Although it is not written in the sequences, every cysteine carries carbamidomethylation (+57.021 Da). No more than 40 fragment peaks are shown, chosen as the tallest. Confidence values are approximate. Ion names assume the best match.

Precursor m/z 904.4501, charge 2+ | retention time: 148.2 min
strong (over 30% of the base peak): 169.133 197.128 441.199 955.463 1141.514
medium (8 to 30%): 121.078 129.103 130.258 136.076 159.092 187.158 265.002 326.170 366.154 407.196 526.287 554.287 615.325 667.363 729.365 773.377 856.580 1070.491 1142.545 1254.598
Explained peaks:
615.325: y5
729.365: y6 +N
955.463: y8 +PE
1070.491: y9 +D
1141.514: y10 +A
1254.598: y11 +L
197.128: b2 +PV
326.170: b3 +E
441.199: b4 +D
554.287: b5 +L
667.363: b6 +L
129.103: y1-H2O
169.133: a2
526.287: a5
159.092: immonium W
Match: PVEDLLADPENPNWAK
Posterior probability: 99%
Calculated monoisotopic mass: 1806.8788 Da
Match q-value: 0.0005
From protein: Alanine--tRNA ligase (LOC112278428, A0A2K1IB12)
Residues: 714-729
Protein's organism: Physcomitrium patens
Order not fixed by the main ion series: P1-V2, P9-E10, P12-K16

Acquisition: This one is from Physcomitrium patens. Sample details: material: protonema; treatment: low light; mixed genotypes: wild type background (plastid roGFP2 sensor line) and gr1 knockout. The sample was digested using trypsin. Spectra were recorded on Q Exactive using HCD fragmentation.